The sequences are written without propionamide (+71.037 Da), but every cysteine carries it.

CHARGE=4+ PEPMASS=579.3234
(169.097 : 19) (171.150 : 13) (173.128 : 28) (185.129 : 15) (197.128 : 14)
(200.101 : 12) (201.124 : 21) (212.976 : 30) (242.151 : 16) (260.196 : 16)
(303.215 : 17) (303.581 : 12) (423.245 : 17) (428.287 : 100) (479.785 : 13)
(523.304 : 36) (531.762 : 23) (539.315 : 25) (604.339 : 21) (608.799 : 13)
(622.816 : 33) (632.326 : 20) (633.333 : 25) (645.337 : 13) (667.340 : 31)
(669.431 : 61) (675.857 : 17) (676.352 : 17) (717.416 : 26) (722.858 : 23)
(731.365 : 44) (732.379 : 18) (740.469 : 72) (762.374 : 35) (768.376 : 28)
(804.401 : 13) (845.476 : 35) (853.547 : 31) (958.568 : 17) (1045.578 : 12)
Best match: YREALEKGDVTAQIALQPALK (prob. 90%)
Molecular formula: C103H172N28O32; Calculated monoisotopic mass: 2313.2692 Da; Mass error: -2.1 ppm; Intensity explained: 61%; Stretches of unproven order: Y1-L5, K7-D9, V10-A12, L16-Q17, P18-A19, L20-K21
Fragment matches:
169.097  int. PA
173.128  int. VT-CO
185.129  int. AL
200.101  int. AQ
201.124  int. VT
242.151  int. QI
260.196  y2+
428.287  y4+
531.762  b9++
539.315  y5-NH3+
622.816  b11-H2O++
633.333  b5+
667.340  b12++
669.431  y6+
722.858  b13-NH3++
731.365  b13++
740.469  y7+
762.374  b6+
853.547  y8+

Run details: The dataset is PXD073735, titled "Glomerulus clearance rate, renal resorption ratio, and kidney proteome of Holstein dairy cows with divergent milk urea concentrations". The sample comes from Bos taurus. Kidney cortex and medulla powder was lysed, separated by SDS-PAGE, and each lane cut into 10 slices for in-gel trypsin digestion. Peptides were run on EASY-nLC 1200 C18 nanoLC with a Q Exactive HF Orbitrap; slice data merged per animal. Recorded for this sample: strain: German Holstein; material: kidney cortex and medulla; medium: total mixed ration, 15% crude protein. The protease here was trypsin. For these measurements the instrument was Q Exactive HF.